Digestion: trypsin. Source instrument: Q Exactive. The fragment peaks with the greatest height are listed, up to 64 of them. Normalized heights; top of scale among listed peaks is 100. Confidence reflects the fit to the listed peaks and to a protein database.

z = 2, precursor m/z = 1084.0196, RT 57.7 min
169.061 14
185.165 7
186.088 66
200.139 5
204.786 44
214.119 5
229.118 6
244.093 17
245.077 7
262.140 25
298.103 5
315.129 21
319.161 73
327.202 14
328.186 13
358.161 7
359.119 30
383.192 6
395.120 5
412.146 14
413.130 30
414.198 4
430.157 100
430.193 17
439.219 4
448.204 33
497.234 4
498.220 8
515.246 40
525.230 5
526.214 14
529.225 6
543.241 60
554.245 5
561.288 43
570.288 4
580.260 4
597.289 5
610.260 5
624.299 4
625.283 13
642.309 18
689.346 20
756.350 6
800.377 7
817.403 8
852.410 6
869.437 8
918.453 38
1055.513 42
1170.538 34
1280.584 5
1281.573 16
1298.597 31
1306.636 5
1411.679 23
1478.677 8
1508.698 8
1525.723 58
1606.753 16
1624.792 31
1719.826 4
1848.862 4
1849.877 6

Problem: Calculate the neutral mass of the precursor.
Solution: That works out to 2166.025 Da: (m/z − 1.00728) × 2.

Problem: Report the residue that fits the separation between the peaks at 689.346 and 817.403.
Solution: Observed difference: 128.057. Matching residue: glutamine (Q). Residue mass: 128.059.

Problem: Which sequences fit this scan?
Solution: ANEDIVNLQDHTQQLEGDK - 99%

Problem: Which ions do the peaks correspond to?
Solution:
b2-NH3: 169.061
b2: 186.088
internal-VN: 214.119
internal-DI: 229.118
internal-NE: 244.093
internal-ED: 245.077
y2: 262.140
b3-NH3: 298.103
b3: 315.129
y3: 319.161
internal-IVN: 327.202
internal-DIV: 328.186
internal-EDI: 358.161
internal-NED: 359.119
b4-H2O: 412.146
b4-NH3: 413.130
b4: 430.157
y4-H2O: 430.193
y4: 448.204
a5: 515.246
b5-H2O: 525.230
b5-NH3: 526.214
b5: 543.241
y5: 561.288
b6-H2O: 624.299
b6: 642.309
y6: 689.346
b7: 756.350
y7-NH3: 800.377
y7: 817.403
b8-NH3: 852.410
b8: 869.437
y8: 918.453
y9: 1055.513
y10: 1170.538
y11-H2O: 1280.584
y11-NH3: 1281.573
y11: 1298.597
y12: 1411.679
b13: 1478.677
y13-NH3: 1508.698
y13: 1525.723
b14: 1606.753
y14: 1624.792
b15: 1719.826
b16: 1848.862
b16 iso1: 1849.877